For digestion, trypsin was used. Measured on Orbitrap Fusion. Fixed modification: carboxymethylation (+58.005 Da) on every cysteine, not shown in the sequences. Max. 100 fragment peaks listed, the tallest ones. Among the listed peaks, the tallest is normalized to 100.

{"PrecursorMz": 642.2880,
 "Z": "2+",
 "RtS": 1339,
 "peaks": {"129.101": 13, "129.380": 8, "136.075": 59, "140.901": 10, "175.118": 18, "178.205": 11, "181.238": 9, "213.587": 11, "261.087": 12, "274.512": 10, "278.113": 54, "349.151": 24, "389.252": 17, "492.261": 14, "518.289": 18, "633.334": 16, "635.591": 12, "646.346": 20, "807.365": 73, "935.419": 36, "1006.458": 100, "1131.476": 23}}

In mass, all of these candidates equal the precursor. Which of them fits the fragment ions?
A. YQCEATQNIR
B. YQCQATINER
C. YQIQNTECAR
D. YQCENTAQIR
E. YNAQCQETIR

Candidate E, YNAQCQETIR. How many b and y ions match? 1 for A, 1 for B, 1 for C, 1 for D and 9 for E.

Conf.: secure
Peak assignments:
| m/z | ion |
|---|---|
| 175.118 | y1 |
| 389.252 | y3 |
| 518.289 | y4 |
| 646.346 | y5 |
| 807.365 | y6 |
| 935.419 | y7 |
| 1006.458 | y8 |
| 278.113 | b2 |
| 349.151 | b3 |
| 261.087 | b2-NH3 |
| 136.075 | imm(Y) |